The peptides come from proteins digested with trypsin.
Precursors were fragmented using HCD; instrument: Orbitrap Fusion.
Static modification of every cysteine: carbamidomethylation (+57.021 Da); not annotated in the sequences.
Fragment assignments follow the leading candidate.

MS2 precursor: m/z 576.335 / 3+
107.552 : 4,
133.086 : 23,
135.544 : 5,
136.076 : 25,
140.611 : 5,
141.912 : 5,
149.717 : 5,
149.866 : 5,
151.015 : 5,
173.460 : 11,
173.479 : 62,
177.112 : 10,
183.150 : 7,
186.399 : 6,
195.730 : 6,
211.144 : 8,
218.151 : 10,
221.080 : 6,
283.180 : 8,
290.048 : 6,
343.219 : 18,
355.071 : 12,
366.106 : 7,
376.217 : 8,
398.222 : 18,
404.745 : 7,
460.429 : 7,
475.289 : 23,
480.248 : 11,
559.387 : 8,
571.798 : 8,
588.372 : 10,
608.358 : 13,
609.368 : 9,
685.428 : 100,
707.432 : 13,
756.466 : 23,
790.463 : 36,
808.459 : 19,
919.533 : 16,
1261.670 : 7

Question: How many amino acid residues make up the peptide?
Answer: 16 residues long.

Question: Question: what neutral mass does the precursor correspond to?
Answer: 1725.983 Da; that is (m/z − 1.00728) times 3.

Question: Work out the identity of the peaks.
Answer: y2 +AK at 218.151, y4 +SA at 376.217, y5 +V at 475.289, y6 +I at 588.372, y7 +P at 685.428, y7^2 at 343.219, y8 +A at 756.466, y9 +Y at 919.533, b3 +IHF at 398.222, b5 +PL at 608.358, b6 +V at 707.432, b7^2 +T at 404.745, b7-H2O at 790.463, int(PL-CO) at 183.150, int(PL) at 211.144, Y immonium at 136.076

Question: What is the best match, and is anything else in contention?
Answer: IHFPLVTYAPIVSAAK
Probability: 99%
Not ruled out: none close

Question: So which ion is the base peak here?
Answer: You are looking at y7 at m/z 685.428, which corresponds to the last 7 residues (PIVSAAK), charge 1+.

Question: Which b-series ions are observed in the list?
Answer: b3, b5, b6 and b7.

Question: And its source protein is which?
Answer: Tubulin alpha chain (nda2, B6K6P9), residues 269 to 284 (shared; other genes: 1).